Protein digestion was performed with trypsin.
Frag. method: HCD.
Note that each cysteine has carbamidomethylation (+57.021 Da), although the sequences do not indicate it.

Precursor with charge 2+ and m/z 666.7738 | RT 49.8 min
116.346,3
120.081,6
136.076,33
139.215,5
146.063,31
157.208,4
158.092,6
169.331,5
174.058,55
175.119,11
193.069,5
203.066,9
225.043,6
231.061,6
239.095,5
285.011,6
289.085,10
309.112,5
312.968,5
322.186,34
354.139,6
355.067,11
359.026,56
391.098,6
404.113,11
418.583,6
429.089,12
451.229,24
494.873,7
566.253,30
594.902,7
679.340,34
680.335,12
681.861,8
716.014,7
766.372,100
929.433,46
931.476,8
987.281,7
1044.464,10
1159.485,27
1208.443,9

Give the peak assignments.
175.119: y1
322.186: y2
451.229: y3
566.253: y4
679.340: y5
766.372: y6
929.433: y7
1044.464: y8
1159.485: y9
174.058: b1
289.085: b2
404.113: b3
158.092: y1-NH3
146.063: a1
203.066: int. DD-CO
231.061: int. DD
120.081: Imm-F
136.076: Imm-Y

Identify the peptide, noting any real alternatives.
(ac)-MDDYSLDEFR [confident, 99%]

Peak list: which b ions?
b1, b2 and b3.

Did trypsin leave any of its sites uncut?
None.

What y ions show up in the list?
y1, y2, y3, y4, y5, y6, y7, y8 and y9.

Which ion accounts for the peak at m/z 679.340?
m/z 679.340 represents y5, namely the last 5 residues (LDEFR), charge 1+.